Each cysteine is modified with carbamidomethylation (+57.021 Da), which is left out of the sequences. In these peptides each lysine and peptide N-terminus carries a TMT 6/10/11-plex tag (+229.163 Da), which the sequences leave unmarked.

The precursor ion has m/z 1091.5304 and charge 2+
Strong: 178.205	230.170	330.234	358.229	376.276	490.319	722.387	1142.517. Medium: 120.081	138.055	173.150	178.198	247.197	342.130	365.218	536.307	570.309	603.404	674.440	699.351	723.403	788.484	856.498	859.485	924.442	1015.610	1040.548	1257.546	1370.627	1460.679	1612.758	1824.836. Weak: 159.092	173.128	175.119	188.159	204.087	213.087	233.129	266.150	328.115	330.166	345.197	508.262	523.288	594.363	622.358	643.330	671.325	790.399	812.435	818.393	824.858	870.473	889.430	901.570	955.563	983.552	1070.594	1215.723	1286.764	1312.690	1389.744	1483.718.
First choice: QPDELLDSMSDWCK
How sure: 99%
Could also be: -
Modifications: only the fixed ones | Elemental formula: C88[13C]8H150N20[15N]2O31S2 | Precursor mass error: -1.2 ppm | Share of listed intensity explained: 53% | Cleavages seen: 10 of 13 | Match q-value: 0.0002 | Organism: Mus musculus | Precursor neutral mass: 2181.046 Da
Fragment ions: 376.276 (y1) | 536.307 (y2) | 722.387 (y3) | 924.442 (y5) | 1142.517 (y7) | 1257.546 (y8) | 1370.627 (y9) | 1483.718 (y10) | 1612.758 (y11) | 1824.836 (y13) | 358.229 (b1) | 570.309 (b3) | 699.351 (b4) | 812.435 (b5) | 1040.548 (b7) | 1460.679 (b11) | 330.234 (a1) | 213.087 (int(PD)) | 342.130 (int(PDE)) | 159.092 (imm W) | 230.170 (whole tag)

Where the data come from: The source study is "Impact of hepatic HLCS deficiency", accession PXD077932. Source organism: Mus musculus. Sample conditions: run type: fraction series; material: liver; genotype: Hlcs floxed; time: 24 h fasted; tmt mix: eGFP-injected control and iCre-injected Hlcs liver knockout; fraction: 2. Digestion of the proteins employed trypsin. MS/MS on Orbitrap Fusion Lumos, fragmentation by HCD.